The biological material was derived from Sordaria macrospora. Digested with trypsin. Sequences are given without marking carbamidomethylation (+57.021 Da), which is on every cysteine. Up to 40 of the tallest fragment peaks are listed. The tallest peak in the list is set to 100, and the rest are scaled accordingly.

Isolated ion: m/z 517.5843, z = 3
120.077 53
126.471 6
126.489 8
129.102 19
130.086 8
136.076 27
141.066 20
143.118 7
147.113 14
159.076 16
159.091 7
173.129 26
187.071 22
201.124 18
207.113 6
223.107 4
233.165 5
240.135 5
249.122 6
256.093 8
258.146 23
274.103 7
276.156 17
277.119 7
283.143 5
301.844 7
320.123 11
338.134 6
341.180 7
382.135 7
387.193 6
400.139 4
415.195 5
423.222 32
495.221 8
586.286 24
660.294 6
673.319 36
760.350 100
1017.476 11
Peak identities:
* 129.102 = y(1)-H2O
* 130.086 = y(1)-NH3
* 136.076 = imm(Y)
* 147.113 = y(1)
* 159.076 = a(2)
* 173.129 = internal SL-CO
* 187.071 = b(2)
* 201.124 = internal SL
* 249.122 = internal FE-CO
* 256.093 = b(3)-H2O
* 258.146 = y(2)-H2O
* 274.103 = b(3)
* 276.156 = y(2)
* 277.119 = internal FE
* 320.123 = internal SSY-H2O
* 338.134 = internal SSY
* 423.222 = y(3)
* 586.286 = y(4)
* 660.294 = b(7)-H2O
* 673.319 = y(5)
* 760.350 = y(6)
Proposed peptides:
  AN[Deamidated]SLFSGLSSYFEK: very strong, 98%
PTMs: deamidation on N2 | Elemental formula: C71H103N15O24 | Calculated monoisotopic mass: 1549.7300 Da | Precursor mass error: +0.7 ppm | Intensity explained: 71% | Backbone bonds with an ion: 8 of 13 | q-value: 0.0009 | Protein: RRM domain-containing protein (SMACR_00702, A0A8S8ZWS9) | Residues: 169-182 | Species: Sordaria macrospora | Precursor neutral mass: 1549.731 Da | Residues whose order the peaks leave open: A1-N2, L4-L8